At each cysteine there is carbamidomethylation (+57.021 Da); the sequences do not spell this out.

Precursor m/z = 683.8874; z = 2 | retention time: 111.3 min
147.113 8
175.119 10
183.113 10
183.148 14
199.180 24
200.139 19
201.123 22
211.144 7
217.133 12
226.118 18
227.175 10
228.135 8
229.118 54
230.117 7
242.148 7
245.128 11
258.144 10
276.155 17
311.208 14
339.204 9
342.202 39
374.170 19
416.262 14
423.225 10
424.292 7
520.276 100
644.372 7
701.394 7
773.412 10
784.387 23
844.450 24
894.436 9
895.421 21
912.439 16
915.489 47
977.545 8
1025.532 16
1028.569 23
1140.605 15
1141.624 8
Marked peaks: y1 (175.119), y4 (416.262), y6 (644.372), y7 (773.412), y8 (844.450), y9 (915.489), y10 (1028.569), b3 (226.118), b4 (339.204), a4 (311.208), internal-ALG (242.148)
ID: AGPLLAAEIDALGR
Estimated confidence: 99%
Other contenders: -
Modifications: none; Calculated mass: 1365.7616 Da; Precursor mass error: -1.0 ppm; Matched intensity: 26%; Protein's organism: Cupriavidus metallidurans; Observed mass: 1365.760 Da; Specificity: one end was not made by the enzyme; Order not fixed by the main ion series: A1-P3, I9-D10, A11-G13

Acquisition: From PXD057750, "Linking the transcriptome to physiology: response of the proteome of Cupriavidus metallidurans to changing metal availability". Species: Cupriavidus metallidurans CH34. Sample conditions: medium: Tris-buffered mineral salt medium with sodium gluconate. Enzyme: trypsin. Fragmentation: HCD; instrument: Orbitrap Exploris 480.